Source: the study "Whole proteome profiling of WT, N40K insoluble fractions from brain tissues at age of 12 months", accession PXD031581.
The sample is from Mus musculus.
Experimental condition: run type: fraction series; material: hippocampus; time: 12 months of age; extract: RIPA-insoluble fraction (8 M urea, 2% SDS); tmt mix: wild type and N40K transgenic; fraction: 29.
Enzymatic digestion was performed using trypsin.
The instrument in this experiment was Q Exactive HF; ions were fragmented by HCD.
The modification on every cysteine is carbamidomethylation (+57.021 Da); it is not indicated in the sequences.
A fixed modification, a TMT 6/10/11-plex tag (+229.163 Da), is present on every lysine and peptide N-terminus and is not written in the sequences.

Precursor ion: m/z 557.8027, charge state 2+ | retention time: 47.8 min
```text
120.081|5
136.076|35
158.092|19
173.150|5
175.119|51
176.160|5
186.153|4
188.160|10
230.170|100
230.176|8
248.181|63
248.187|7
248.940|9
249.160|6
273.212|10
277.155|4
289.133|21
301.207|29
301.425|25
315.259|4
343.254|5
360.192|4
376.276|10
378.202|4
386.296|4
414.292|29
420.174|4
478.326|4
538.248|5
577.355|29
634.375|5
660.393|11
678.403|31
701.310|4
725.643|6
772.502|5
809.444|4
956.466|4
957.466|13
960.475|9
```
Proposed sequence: ALYTMMR (confident)
Mods: only the fixed ones
Chemical formula: C46[13C]4H84N11[15N]O12S2
Monoisotopic mass: 1113.5878 Da
Precursor mass error: +2.8 ppm
Intensity explained: 66%
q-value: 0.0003
Protein: OTU domain-containing protein 7A (Otud7a, Q8R554)
Position in protein: 234-240
Precursor neutral mass: 1113.591 Da
Assigned peaks: 230.170 tag ion, 175.119 y1, 136.076 imm(Y), 678.403 b4, 301.207 b1, 414.292 b2, 577.355 b3, 289.133 y2-NH3, 158.092 y1-NH3, 660.393 b4-H2O, 273.212 a1, 249.160 int. LY-CO, 538.248 y4, 378.202 int. LYT, 420.174 y3-NH3, 277.155 int. LY, 701.310 y5, 809.444 b5, 360.192 int. LYT-H2O, 386.296 a2